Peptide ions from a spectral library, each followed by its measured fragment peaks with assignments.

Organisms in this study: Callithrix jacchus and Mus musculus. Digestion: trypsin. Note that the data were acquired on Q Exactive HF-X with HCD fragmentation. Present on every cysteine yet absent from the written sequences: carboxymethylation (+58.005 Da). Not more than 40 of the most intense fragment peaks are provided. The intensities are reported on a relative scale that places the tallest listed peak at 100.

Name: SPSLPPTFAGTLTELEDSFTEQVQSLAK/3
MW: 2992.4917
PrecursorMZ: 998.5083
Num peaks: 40
218.15 39 y2+
243.13 20 int EL
254.11 50 b3-H2O+
272.12 26 b3+
331.23 16 y3+
339.20 16
349.19 19
357.21 19 a4+
367.20 58 b4-H2O+
385.21 51 b4+
418.27 68 y4+
529.30 17 y5-NH3+
546.32 49 y5+
626.83 17
645.39 37 y6+
691.36 15
773.45 35 y7+
785.42 15
827.43 24 b8+
868.46 25
886.47 16
898.46 26 b9+
902.49 51 y8+
1003.54 100 y9+
1015.51 28
1038.53 19 b11-H2O+
1056.54 23 b11+
1128.59 17
1150.61 44 y10+
1169.62 25 b12+
1197.68 19
1237.64 35 y11+
1252.66 16 b13-H2O+
1257.63 16
1352.67 51 y12+
1372.67 23
1381.69 16 b14-H2O+
1399.71 29 b14+
1481.71 37 y13+
1594.79 14 y14+
ID confidence: high

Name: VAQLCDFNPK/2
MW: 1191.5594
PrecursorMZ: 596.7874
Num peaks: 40
84.04 21 immonium Q-NH3
84.08 37 immonium K-NH3
86.10 100 immonium L/I
101.07 33 immonium Q
102.06 13
104.05 12
110.07 29
120.08 43 immonium F
129.10 52 y1-H2O+
130.09 14 y1-NH3+
134.03 8
136.08 36
143.12 28 a2+
147.11 22 y1+
157.13 8
159.09 15
169.13 8
171.11 28 b2+
173.13 10
175.12 17
182.08 10
185.16 7
189.09 7
197.13 12
199.18 13
200.10 12 int AQ
201.12 13
213.33 8
215.14 13
217.08 6
244.16 28 y2+
263.10 7 int DF
263.14 9
299.17 13 b3+
358.21 6 y3+
502.73 8 y8-H2O++
505.28 9 y4+
620.31 7 y5+
781.32 19 y6+
894.39 13 y7+
ID confidence: high